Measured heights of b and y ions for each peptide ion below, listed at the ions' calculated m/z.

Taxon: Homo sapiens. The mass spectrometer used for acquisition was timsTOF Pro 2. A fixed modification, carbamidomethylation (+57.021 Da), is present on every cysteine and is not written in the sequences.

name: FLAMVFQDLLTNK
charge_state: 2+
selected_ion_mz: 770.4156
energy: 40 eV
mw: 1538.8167
msms:
  261.156: 333  # y_2
  261.160: 602  # b_2
  332.197: 572  # b_3
  362.203: 473  # y_3
  463.237: 1000  # b_4
  475.287: 806  # y_4
  562.306: 537  # b_5
  588.372: 323  # y_5
  703.398: 463  # y_6
  709.374: 318  # b_6
  831.457: 388  # y_7
  978.525: 478  # y_8
  1077.594: 249  # y_9
  1208.634: 254  # y_10
  1279.672: 279  # y_11
  1279.676: 303  # b_11

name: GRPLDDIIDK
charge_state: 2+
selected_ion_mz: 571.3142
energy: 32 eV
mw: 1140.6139
msms:
  214.130: 324  # b_2
  262.140: 232  # y_2
  375.224: 345  # y_3
  488.308: 226  # y_4
  539.294: 403  # b_5
  603.335: 371  # y_5
  654.321: 1000  # b_6
  767.405: 634  # b_7
  831.446: 176  # y_7
  880.489: 368  # b_8
  928.499: 197  # y_8
  995.516: 145  # b_9

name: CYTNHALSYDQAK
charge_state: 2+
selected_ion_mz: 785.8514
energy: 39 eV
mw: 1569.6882
msms:
  324.101: 504  # b_2
  425.149: 1000  # b_3
  461.235: 211  # y_4
  624.299: 459  # y_5
  676.251: 642  # b_5
  711.331: 679  # y_6
  747.288: 725  # b_6
  824.415: 596  # y_7
  895.452: 468  # y_8
  947.404: 651  # b_8
  1032.511: 523  # y_9
  1146.554: 633  # y_10
  1225.494: 844  # b_10
  1247.601: 367  # y_11